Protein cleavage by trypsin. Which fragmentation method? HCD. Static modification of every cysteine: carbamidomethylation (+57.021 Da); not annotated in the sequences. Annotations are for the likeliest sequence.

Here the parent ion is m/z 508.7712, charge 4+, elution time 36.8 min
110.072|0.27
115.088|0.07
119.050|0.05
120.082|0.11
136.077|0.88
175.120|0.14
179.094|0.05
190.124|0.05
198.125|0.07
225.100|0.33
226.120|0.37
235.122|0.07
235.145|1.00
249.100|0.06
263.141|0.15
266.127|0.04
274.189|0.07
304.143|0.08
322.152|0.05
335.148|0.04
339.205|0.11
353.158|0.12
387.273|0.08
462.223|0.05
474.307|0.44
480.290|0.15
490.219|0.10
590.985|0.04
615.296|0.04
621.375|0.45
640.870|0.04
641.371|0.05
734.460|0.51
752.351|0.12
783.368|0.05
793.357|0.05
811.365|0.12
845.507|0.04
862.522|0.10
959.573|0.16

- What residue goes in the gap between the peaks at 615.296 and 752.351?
  That is a gap of 137.055, so it matches histidine (H) (residue mass 137.059).

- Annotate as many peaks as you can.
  {"175.120": "y1 +R", "274.189": "y2 +V", "387.273": "y3 +I", "474.307": "y4 +S", "621.375": "y5 +F", "734.460": "y6 +L", "862.522": "y7 +Q", "959.573": "y8 +P", "480.290": "y8^2", "263.141": "b2 +YV", "615.296": "b5 +SHQ", "752.351": "b6 +H", "235.145": "a2", "198.125": "PQ-28 internal", "225.100": "SH internal", "226.120": "PQ internal", "235.122": "HP internal", "266.127": "HQ internal", "304.143": "HPS-18 internal", "322.152": "HPS internal", "335.148": "SHQ-18 internal", "339.205": "PQL internal", "353.158": "SHQ internal", "490.219": "SHQH internal", "110.072": "immonium H", "120.082": "immonium F", "136.077": "immonium Y"}

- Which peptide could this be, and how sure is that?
  #1 YVSHQHPSHPQLFSIVR, 99%

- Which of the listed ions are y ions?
  y1, y2, y3, y4, y5, y6, y7 and y8.

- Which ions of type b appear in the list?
  b2, b5 and b6.

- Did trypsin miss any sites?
  No missed cleavages.

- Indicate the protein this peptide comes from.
  Folliculin (FLCN, Q8NFG4), residues 106 to 122.